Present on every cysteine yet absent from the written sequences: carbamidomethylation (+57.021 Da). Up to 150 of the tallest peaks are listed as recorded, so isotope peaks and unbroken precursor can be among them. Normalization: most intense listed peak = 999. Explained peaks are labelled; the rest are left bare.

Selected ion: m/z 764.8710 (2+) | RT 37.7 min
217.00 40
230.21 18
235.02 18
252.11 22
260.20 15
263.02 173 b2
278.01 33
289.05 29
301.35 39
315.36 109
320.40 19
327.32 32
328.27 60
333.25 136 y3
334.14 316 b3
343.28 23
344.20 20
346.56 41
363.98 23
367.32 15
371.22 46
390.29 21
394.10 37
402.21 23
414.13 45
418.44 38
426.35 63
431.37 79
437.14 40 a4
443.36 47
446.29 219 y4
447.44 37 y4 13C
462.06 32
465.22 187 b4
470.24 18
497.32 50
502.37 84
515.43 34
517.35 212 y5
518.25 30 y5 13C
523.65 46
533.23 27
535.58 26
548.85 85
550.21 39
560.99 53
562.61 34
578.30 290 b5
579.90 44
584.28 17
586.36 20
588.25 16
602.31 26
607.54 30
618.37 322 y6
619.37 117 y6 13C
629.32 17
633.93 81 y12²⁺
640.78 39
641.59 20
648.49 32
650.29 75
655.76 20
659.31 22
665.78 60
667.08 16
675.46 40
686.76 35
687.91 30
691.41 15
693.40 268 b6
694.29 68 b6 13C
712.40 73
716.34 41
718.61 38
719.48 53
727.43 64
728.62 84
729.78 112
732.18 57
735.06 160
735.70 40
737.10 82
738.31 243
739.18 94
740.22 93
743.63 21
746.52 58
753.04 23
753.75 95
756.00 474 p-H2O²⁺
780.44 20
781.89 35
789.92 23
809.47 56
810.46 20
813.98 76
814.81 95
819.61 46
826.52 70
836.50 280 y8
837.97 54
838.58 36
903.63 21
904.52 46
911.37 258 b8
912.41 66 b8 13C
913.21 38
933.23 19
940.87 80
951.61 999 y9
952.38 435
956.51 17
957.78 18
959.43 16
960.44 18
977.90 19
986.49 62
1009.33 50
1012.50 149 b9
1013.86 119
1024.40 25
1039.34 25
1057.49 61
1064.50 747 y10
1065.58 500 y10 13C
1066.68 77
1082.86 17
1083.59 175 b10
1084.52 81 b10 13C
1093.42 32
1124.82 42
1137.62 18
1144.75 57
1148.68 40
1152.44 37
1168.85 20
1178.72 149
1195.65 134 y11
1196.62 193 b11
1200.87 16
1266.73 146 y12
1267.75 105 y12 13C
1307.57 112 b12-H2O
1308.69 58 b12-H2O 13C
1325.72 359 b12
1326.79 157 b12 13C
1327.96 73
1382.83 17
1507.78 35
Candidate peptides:
1) FDAMLDAFTALEGK (99%)
Modified residues: none
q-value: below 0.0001
From protein: Basic amino acid ABC transporter substrate-binding protein (B2M23_17540, A0AAC9W4E4)
Protein positions: 174-187
Protein's organism: Eubacterium limosum
Neutral mass: 1527.727 Da

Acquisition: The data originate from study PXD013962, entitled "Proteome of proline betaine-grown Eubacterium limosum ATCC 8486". Sample origin: Eubacterium limosum. Sample conditions: strain: ATCC 8486; material: cells; medium: defined medium with 50 mM proline betaine; treatment: growth substrate proline betaine. Enzyme used for proteolysis: trypsin. What were the spectra measured on? Orbitrap Fusion. Fragments were measured at unit resolution, so match them within 0.5 m/z.